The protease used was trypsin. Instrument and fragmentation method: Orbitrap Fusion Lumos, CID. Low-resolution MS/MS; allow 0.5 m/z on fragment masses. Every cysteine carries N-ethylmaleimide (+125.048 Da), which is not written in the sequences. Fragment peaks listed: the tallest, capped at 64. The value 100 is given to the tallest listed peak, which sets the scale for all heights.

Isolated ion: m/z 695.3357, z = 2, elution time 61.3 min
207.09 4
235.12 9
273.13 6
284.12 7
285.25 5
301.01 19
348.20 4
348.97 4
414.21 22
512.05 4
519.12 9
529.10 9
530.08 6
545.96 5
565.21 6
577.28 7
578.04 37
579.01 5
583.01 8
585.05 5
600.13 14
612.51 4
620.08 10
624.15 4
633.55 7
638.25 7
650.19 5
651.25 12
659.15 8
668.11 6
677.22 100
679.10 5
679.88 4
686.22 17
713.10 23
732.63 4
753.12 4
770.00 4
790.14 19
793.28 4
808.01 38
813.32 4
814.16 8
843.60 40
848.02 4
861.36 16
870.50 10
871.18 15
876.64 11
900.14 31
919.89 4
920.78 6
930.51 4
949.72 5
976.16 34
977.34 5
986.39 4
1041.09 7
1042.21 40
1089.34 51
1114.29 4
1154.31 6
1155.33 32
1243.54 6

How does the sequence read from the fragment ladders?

The precursor at m/z 695.3357 with charge 2+ has a neutral mass of 1388.657 Da.

y fragments, read from the C-terminus, starting with one water and one proton (19.018):
y(n) 519.12: +500.10 = an unassigned stretch
y(n) 620.08: +100.96 = T
y(n) 677.22: +57.14 = G
y(n) 790.14: +112.92 = L/I
y(n) 861.36: +71.22 = A
y(n) 976.16: +114.80 = D
y(n) 1089.34: +113.18 = L/I
Taking the last y ion from MH+ leaves 300.32 = perhaps H + Y, or N + W (order unknown)

For the b series, read from the N-terminus and start from a proton (1.007):
b2 301.01: +300.00 = perhaps H + Y, or N + W (order unknown)
b3 414.21: +113.20 = L/I
b4 529.10: +114.89 = D
b5 600.13: +71.03 = A
b6 713.10: +112.97 = L/I
b8 871.18: +158.08 = perhaps A + S, or G + T (order unknown)
b9 986.39: +115.21 = D
b10 1114.29: +127.90 = K/Q
b11 1243.54: +129.25 = E
Gap from the last b ion to MH+ - H2O: 128.11 = K/Q

So far the sequence reads <gap 300.00>LDALGTD(K/Q)E(K/Q), with masses in place of the unread parts. Leu and Ile weigh the same, so both are written L.

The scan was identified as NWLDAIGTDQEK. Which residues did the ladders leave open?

NW weighs 300.122, for the gap of 300.00.
Peptide mass: 1388.657 Da (calculated).

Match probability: 99%
Identified fragments:
273.13 a(2)
284.12 b(2)-NH3
301.01 b(2)
414.21 b(3)
512.05 b(4)-NH3
519.12 y(4)
529.10 b(4)
583.01 b(5)-NH3
600.13 b(5)
620.08 y(5)
638.25 y(11)²⁺
659.15 y(6)-H2O
677.22 y(6)
686.22 parent-H2O²⁺
713.10 b(6)
753.12 b(7)-NH3
790.14 y(7)
861.36 y(8)
871.18 b(8)
976.16 y(9)
977.34 y(9) M+1
986.39 b(9)
1089.34 y(10)
1114.29 b(10)
1243.54 b(11)